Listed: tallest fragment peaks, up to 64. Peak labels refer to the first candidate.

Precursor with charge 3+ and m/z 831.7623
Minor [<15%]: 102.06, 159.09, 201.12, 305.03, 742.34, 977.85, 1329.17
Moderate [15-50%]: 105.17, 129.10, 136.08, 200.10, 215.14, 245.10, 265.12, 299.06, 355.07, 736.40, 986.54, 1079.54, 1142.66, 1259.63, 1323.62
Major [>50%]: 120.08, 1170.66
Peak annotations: 102.06 -> a1; 120.08 -> imm(F); 201.12 -> VT internal; 215.14 -> a2; 245.10 -> PM(ox) internal; 736.40 -> y6; 986.54 -> b8; 1079.54 -> y9; 1170.66 -> b10; 1323.62 -> y11
Possible identities:
1. ELPRPFFVLAPM(ox)EDVTDVVFR	tentative
Precursor neutral mass: 2492.265 Da

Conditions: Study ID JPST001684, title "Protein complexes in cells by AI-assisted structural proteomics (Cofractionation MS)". Sample source (organism): Bacillus subtilis subsp. subtilis str. 168. Proteolysis was carried out with trypsin. The data come from Q Exactive.